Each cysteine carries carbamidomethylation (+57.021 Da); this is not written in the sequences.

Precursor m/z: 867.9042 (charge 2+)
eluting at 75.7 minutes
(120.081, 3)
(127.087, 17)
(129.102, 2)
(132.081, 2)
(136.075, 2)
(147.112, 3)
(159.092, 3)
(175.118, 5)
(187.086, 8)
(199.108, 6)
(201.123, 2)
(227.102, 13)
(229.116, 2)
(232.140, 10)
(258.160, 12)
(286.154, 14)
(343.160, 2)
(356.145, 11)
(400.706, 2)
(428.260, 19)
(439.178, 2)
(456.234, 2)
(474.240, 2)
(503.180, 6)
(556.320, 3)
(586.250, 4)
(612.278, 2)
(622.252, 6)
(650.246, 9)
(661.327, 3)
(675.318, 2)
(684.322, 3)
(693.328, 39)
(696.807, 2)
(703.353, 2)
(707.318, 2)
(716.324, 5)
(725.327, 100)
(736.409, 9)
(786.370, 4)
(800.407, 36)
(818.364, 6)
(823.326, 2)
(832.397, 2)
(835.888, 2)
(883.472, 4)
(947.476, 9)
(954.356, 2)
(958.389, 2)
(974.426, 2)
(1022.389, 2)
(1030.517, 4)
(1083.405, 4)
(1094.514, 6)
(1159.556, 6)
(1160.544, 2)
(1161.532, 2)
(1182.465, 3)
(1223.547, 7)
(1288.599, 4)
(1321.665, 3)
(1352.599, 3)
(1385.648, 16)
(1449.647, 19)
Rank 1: VWPEEM(+15.99)FPM(+15.99)QPVGR, probability 0.99
Modified residues: oxidation on M6 and oxidation on M9
Elemental formula: C78H115N19O22S2
Calculated mass: 1733.7905 Da
Share of listed intensity explained: 81%
Precursor neutral mass: 1733.794 Da
Order not fixed by the main ion series: P11-V12
Peaks accounted for: 175.118 -> y1, 232.140 -> y2, 428.260 -> y4, 556.320 -> y5, 703.353 -> y6, 800.407 -> y7, 400.706 -> y7++, 947.476 -> y8, 474.240 -> y8++, 1094.514 -> y9, 1223.547 -> y10, 612.278 -> y10++, 1352.599 -> y11, 1449.647 -> y12, 725.327 -> y12++, 818.364 -> y13++, 286.154 -> b2, 736.409 -> y7-CH4SO, 883.472 -> y8-CH4SO, 1030.517 -> y9-CH4SO, 1159.556 -> y10-CH4SO, 1288.599 -> y11-CH4SO, 1385.648 -> y12-CH4SO, 693.328 -> y12-CH4SO++, 716.324 -> y12-H2O++, 786.370 -> y13-CH4SO++, 258.160 -> a2, 199.108 -> internal-PE-CO, 227.102 -> internal-PE, 356.145 -> internal-PEE, 503.180 -> internal-PEEM(+15.99), 650.246 -> internal-PEEM(+15.99)F, 120.081 -> imm F, 159.092 -> imm W

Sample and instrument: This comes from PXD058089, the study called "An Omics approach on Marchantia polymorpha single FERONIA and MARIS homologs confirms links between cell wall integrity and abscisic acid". This one is from Marchantia polymorpha. Sample details: run type: fraction series; material: thallus with rhizoids; pooled conditions: Tak-1, Tak-2, Mpfer-1, Mpmri-1; extract: strong cation exchange fractionation; fraction: SCX fraction 5. For digestion, trypsin was used. For these measurements the instrument was Q Exactive Plus and fragmentation was done by HCD.